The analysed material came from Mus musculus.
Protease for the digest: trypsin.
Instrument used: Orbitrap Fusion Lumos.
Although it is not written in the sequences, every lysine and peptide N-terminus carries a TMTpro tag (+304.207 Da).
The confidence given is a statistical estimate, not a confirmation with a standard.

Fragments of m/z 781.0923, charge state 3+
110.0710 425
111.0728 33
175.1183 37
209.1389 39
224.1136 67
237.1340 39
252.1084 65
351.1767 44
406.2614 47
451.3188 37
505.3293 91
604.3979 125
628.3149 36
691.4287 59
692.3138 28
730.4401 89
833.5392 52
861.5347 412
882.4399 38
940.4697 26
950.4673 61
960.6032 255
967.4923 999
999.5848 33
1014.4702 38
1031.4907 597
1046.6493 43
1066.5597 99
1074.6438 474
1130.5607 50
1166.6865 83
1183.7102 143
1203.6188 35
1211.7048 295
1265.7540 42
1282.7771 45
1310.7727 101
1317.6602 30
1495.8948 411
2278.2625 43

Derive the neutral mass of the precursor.
Multiplying (m/z − 1.00728) by 3 gives a neutral mass of 2340.255 Da.

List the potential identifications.
#1 TVVSGLVNHVPLEQM[Oxidation]QNR (near certain)

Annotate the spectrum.
imm. H 110.0710
imm. H isotope 111.0728
y1 175.1183
internal-HV-CO 209.1389
internal-NH-CO 224.1136
internal-HV 237.1340
internal-NH 252.1084
internal-VNH 351.1767
b1 406.2614
b2 505.3293
b3 604.3979
y5-CH4SO 628.3149
b4 691.4287
y5 692.3138
b5-H2O 730.4401
a6 833.5392
b6 861.5347
b7 960.6032
y8-CH4SO 967.4923
y8-NH3 1014.4702
y8 1031.4907
a8 1046.6493
y9-CH4SO 1066.5597
b8 1074.6438
y9 1130.5607
a9 1183.7102
y10-CH4SO 1203.6188
b9 1211.7048
a10 1282.7771
b10 1310.7727
y11-CH4SO 1317.6602

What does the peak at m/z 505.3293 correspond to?
m/z 505.3293: b2, the first 2 residues (TV), charge 1+.

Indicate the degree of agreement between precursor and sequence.
Against the calculated m/z of 781.0921, the error is +0.3 ppm.

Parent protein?
Aminoacyl tRNA synthase complex-interacting multifunctional protein 1 (Aimp1, P31230), residues 186 to 203.

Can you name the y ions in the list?
y1, y5, y8 and y9.